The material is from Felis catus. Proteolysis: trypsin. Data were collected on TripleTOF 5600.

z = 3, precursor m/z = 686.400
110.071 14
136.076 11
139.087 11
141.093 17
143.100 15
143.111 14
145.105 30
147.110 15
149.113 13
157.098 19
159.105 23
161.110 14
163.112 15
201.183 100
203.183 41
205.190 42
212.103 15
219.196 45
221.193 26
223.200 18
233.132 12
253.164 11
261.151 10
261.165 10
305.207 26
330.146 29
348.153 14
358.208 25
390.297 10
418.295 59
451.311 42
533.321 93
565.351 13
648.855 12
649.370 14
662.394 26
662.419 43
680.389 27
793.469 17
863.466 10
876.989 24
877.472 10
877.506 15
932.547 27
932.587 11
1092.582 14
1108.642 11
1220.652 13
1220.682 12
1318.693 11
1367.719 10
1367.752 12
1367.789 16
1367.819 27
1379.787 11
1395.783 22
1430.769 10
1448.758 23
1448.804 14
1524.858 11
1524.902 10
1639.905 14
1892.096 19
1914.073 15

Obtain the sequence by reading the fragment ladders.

The precursor at m/z 686.400 with charge 3+ has a neutral mass of 2056.178 Da.

y series read C-terminus first; origin at water plus a proton (19.018):
y1 451.311: +432.293 = K(+304.21)
y2 565.351: +114.040 = N
y3 662.419: +97.068 = P
y? 1108.642: +446.223 = a stretch that the mass alone does not identify
y? 1524.902: +416.260 = a stretch that the mass alone does not identify
From the last y ion to the whole peptide (MH+): 532.28 = a gap, perhaps M + P, or N + N, after taking off the terminal +304.21

b series, N-terminal residue first, counted from a proton (1.007):
b1 418.295: +417.288 = L/I with the terminal +304.21
b2 533.321: +115.026 = D
b3 680.389: +147.068 = F
b4 793.469: +113.080 = L/I
b? 1395.783: +602.314 = a stretch that the mass alone does not identify
Step from the final b ion to the whole peptide (MH+ - H2O): 643.39 = a stretch that the mass alone does not identify

Across the two ladders, b 793.469 to the complement of y 1108.642: 156.08 = R

So far the sequence reads (itraq8)-LDFLR[446.223]PNK(itraq8), with masses in place of the unread parts. Mass does not tell L from I, so L stands for either.

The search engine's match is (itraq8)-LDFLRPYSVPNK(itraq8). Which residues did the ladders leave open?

- PYSV: calculated 446.217, observed 446.223
The whole peptide comes to 2056.193 Da, against 2056.178 measured.

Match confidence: 99%
Matched peaks: 136.076 = imm(Y), 330.146 = internal PYS-H2O, 348.153 = internal PYS, 390.297 = a1, 418.295 = b1, 451.311 = y1, 533.321 = b2, 565.351 = y2, 648.855 = b8^2, 662.394 = b3-H2O, 662.419 = y3, 680.389 = b3, 793.469 = b4, 932.547 = b5-NH3, 1108.642 = y7, 1367.789 = a9, 1395.783 = b9, 1524.902 = y10, 1639.905 = y11